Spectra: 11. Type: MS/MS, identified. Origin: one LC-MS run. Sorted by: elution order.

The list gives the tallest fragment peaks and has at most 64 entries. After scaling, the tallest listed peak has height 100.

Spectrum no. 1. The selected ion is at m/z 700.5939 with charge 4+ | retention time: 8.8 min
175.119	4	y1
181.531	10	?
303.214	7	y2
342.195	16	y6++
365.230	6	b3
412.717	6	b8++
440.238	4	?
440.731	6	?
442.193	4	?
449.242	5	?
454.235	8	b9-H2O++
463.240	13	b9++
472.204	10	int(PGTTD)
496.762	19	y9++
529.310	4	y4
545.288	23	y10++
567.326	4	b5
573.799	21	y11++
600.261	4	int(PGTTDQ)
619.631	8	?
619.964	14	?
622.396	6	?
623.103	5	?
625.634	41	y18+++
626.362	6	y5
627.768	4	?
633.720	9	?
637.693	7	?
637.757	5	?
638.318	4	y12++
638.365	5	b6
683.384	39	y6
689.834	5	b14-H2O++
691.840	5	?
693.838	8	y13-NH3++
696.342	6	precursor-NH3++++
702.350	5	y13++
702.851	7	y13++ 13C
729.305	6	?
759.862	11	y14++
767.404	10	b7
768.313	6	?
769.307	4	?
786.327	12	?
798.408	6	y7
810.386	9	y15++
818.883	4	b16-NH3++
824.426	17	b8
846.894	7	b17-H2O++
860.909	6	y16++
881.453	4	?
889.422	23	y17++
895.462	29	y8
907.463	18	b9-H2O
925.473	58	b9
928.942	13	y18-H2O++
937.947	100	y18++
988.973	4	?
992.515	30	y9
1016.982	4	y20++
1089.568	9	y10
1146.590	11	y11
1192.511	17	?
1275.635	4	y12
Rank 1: KHVTTAEGTPGTTDQEGPPPDGPPEKR
Confidence in the match: almost certain
Competing matches: none
Modified residues: none
Monoisotopic mass: 2798.3471 Da
Protein: AT-rich interactive domain-containing protein 1A (ARID1A, O14497)
Position in protein: 1880-1906

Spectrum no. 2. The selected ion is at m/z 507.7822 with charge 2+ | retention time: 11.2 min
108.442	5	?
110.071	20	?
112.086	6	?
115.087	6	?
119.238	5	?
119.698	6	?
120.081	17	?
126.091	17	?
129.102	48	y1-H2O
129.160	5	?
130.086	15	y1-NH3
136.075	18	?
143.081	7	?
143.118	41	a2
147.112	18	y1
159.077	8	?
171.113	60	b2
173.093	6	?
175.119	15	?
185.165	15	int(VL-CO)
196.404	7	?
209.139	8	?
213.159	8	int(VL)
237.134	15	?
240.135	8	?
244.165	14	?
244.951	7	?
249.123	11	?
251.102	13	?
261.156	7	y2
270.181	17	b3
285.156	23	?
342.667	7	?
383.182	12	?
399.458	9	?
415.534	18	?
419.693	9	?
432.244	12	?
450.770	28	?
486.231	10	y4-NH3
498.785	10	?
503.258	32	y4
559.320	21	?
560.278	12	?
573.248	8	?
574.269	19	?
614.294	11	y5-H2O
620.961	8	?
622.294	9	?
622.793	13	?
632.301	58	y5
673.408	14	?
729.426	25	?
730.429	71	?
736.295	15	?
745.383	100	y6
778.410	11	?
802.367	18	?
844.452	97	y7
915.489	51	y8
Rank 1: VAVLENQNK
Confidence in the match: almost certain
Competing matches: none
Modified residues: none
Monoisotopic mass: 1013.5506 Da

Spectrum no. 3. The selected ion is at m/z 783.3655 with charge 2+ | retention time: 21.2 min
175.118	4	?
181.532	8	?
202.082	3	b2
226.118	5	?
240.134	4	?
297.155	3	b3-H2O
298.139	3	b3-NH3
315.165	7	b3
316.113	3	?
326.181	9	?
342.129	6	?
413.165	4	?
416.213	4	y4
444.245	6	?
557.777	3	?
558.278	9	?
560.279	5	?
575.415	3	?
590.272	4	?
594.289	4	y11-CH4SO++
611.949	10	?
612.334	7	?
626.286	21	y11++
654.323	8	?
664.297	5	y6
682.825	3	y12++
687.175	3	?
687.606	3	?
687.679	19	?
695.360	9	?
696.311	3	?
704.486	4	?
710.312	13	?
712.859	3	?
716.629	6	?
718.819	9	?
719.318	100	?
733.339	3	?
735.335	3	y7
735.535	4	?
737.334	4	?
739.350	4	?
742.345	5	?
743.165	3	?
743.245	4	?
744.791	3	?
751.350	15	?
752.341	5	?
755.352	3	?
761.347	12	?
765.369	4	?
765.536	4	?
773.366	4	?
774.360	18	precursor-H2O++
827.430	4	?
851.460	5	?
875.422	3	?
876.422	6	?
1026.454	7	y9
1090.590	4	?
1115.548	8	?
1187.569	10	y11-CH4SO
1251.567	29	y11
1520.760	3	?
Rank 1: NSLPQYQATM(+15.99)PDGK
Confidence in the match: highly likely
Competing matches: none
Modified residues: oxidation on M10
Monoisotopic mass: 1564.7192 Da
Protein: Zinc finger MYM-type protein 2 (ZMYM2, Q9UBW7)
Position in protein: 590-603

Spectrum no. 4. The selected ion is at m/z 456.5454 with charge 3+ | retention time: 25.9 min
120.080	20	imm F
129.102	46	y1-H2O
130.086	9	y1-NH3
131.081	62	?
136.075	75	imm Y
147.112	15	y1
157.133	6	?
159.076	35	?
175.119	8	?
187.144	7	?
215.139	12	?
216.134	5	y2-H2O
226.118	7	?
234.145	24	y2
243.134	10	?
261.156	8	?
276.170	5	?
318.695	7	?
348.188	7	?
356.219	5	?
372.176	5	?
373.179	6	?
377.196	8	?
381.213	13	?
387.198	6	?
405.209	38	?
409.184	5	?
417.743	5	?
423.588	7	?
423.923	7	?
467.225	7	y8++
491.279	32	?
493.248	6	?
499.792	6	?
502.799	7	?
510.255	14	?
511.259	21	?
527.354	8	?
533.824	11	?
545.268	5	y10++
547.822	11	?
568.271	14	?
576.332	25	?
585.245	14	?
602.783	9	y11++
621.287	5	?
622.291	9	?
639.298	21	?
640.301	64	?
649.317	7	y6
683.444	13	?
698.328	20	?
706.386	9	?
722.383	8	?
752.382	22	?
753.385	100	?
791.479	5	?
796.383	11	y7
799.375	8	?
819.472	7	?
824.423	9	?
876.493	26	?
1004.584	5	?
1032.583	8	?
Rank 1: YDGVHFSVNDSK
Confidence in the match: almost certain
Competing matches: none
Modified residues: none
Monoisotopic mass: 1366.6153 Da
Protein: Histone-lysine N-methyltransferase SETD1A (SETD1A, O15047)
Position in protein: 42-53
Probable co-eluting peptide: SALEEFSK [z=2] - b2 159.076, y3 381.213, y4 510.255, y5 639.298, y6 752.382

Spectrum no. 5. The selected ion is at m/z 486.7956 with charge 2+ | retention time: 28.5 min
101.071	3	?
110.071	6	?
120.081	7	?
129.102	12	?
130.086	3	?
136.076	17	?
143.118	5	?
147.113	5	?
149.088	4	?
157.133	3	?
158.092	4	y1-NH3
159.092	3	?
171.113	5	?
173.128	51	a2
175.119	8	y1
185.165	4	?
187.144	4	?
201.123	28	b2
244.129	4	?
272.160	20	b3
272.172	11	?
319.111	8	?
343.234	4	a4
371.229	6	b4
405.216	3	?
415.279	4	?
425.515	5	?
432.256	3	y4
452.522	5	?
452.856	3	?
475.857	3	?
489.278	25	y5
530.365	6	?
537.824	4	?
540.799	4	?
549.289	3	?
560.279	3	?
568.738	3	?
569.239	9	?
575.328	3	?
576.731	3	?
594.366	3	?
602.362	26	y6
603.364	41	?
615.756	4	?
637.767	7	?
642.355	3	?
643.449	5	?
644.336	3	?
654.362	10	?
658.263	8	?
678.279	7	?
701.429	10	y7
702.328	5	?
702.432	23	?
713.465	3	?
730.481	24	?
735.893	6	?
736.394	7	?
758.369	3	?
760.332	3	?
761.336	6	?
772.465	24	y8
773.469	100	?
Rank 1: TVAVIGGISR
Confidence in the match: almost certain
Competing matches: none
Modified residues: none
Monoisotopic mass: 971.5764 Da
Protein: Probable ATP-dependent RNA helicase DDX23 (DDX23, Q9BUQ8)
Position in protein: 499-508

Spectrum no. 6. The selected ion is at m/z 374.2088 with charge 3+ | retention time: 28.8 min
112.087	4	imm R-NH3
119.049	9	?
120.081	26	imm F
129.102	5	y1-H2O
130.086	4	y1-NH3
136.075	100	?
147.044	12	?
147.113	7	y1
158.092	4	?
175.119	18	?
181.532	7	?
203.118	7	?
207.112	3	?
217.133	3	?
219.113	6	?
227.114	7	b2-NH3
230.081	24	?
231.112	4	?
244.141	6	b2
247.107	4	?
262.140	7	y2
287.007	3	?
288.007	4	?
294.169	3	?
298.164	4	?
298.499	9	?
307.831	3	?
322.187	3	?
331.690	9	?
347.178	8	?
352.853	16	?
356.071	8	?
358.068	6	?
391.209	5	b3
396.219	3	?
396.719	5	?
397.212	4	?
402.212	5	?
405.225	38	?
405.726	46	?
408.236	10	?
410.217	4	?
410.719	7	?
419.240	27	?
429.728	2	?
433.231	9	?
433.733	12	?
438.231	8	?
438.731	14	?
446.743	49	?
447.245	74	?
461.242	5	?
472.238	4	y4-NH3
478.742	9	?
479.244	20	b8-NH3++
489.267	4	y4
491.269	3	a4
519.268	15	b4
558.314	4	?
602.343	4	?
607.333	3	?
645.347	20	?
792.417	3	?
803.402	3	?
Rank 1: SRFQLNLDK
Confidence in the match: almost certain
Competing matches: none
Modified residues: none
Monoisotopic mass: 1119.6037 Da
Protein: MYND-type zinc finger-containing chromatin reader ZMYND8 (ZMYND8, Q9ULU4)
Position in protein: 554-562

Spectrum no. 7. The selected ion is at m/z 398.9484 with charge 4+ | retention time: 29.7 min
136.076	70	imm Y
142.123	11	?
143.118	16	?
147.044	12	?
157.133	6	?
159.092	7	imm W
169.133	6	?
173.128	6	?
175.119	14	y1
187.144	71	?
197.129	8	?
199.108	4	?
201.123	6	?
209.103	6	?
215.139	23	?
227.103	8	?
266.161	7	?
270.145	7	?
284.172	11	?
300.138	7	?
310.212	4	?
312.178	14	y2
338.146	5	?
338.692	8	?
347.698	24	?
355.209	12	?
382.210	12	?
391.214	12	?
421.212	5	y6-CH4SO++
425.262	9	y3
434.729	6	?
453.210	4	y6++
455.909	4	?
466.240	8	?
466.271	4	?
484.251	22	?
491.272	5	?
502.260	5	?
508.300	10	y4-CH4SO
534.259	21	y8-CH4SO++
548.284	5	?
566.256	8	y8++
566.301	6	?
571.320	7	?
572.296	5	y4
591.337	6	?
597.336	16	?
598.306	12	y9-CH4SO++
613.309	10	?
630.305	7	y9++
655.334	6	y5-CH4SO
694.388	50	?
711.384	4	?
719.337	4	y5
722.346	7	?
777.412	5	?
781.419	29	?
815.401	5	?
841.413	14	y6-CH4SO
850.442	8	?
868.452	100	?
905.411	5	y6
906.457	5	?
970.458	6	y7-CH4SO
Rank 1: YGIKPEWM(+15.99)M(+15.99)IHR
Confidence in the match: almost certain
Competing matches: none
Modified residues: oxidation on M8 and oxidation on M9
Monoisotopic mass: 1591.7639 Da
Probable co-eluting peptide: LTISSPLEAHK [z=3] - b2 215.139, y2 284.172, y3 355.209, y4 484.251, y5 597.336, y6 694.388, y7 781.419, y8 868.452

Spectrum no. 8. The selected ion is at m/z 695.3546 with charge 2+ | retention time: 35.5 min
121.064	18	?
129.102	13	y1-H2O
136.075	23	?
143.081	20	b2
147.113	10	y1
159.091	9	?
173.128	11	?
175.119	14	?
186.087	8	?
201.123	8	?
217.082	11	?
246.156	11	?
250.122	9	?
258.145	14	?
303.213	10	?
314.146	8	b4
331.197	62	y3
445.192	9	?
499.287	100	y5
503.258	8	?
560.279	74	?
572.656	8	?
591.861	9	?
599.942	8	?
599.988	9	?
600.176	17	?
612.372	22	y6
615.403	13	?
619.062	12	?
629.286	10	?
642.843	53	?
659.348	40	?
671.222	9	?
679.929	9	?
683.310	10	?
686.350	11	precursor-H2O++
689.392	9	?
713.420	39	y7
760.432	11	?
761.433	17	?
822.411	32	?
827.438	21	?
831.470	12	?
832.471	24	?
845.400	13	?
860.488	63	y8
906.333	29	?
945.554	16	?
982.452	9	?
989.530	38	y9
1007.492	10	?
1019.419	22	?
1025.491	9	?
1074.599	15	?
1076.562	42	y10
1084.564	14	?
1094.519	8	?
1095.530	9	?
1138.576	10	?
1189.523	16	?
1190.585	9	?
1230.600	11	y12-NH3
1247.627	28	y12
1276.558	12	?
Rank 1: AAGNSEFTLPAPSK
Confidence in the match: almost certain
Competing matches: none
Modified residues: none
Monoisotopic mass: 1388.6936 Da
Protein: Ubinuclein-1 (UBN1, Q9NPG3)
Position in protein: 687-700

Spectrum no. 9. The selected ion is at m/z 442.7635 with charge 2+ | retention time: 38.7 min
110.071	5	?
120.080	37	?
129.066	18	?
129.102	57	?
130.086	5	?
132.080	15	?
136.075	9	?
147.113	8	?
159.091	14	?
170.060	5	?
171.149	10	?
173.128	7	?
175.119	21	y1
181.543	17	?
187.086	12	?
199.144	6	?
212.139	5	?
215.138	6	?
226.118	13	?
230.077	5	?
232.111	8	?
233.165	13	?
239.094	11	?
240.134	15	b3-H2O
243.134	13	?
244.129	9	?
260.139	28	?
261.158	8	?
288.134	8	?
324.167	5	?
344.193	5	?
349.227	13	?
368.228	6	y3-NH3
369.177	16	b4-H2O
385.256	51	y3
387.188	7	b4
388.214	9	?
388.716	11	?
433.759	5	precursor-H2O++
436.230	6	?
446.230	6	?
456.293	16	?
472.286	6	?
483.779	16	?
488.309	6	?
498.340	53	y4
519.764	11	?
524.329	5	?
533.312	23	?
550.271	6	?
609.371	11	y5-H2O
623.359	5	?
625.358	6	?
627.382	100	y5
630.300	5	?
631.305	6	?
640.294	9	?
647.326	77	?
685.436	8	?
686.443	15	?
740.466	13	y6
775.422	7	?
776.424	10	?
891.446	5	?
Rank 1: GSIEIPLR
Confidence in the match: almost certain
Competing matches: none
Modified residues: none
Monoisotopic mass: 883.5127 Da
Protein: RNA polymerase-associated protein CTR9 homolog (CTR9, Q6PD62)
Position in protein: 4-11
Probable co-eluting peptide: TWFDKPNFNR [z=3] - b2 288.134, y3 436.230, y4 550.271, y5 647.326, y6 775.422

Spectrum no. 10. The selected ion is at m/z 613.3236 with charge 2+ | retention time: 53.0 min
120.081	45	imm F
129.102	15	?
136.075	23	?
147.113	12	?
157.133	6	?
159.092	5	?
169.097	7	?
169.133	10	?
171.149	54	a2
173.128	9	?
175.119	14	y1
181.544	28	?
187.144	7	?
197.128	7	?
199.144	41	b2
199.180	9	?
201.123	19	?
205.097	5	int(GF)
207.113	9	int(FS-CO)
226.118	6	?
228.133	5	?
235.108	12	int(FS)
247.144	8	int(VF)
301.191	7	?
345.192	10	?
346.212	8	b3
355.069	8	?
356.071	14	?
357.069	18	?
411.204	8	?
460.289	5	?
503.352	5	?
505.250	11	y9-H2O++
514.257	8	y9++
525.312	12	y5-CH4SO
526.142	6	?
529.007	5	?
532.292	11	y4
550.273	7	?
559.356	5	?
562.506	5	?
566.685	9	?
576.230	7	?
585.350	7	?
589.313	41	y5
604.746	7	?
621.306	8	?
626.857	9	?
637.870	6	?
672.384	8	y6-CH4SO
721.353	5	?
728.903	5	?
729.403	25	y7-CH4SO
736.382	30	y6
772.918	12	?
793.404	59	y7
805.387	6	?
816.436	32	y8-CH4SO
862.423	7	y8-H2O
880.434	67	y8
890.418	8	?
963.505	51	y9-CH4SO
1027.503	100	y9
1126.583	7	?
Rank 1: VVFSGFGPIM(+15.99)R
Confidence in the match: almost certain
Competing matches: none
Modified residues: oxidation on M10
Monoisotopic mass: 1224.6325 Da
Protein: Protein AF-17 (MLLT6, P55198)
Position in protein: 398-408

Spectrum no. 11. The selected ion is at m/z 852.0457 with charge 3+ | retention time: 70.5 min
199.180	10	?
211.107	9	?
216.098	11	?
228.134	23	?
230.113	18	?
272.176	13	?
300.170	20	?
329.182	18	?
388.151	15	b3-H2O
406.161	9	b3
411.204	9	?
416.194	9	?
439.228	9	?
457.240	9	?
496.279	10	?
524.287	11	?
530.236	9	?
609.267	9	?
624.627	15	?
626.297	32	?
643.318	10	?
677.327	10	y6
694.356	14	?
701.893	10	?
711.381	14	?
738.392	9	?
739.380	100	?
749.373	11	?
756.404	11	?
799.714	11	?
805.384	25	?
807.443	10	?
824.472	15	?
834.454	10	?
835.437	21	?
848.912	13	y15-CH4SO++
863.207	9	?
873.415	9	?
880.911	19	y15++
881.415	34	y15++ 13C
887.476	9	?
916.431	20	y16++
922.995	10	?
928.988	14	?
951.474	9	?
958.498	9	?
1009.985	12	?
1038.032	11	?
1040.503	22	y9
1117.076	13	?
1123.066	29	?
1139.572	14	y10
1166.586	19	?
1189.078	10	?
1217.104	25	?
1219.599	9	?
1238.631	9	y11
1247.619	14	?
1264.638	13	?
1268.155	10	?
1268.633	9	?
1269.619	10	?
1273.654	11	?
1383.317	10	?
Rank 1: EFEMWAPDM(+15.99)YVVTYVGDKDSR
Confidence in the match: highly likely
Competing matches: none
Modified residues: oxidation on M9
Monoisotopic mass: 2553.1192 Da
Protein: Chromodomain-helicase-DNA-binding protein 4 (CHD4, Q14839)
Position in protein: 793-813

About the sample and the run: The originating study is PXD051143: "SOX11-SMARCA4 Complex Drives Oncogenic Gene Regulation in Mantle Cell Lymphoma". Taxon: Homo sapiens. Peptides were generated by digestion with trypsin. Note that the data were acquired on Orbitrap Fusion Lumos with HCD fragmentation.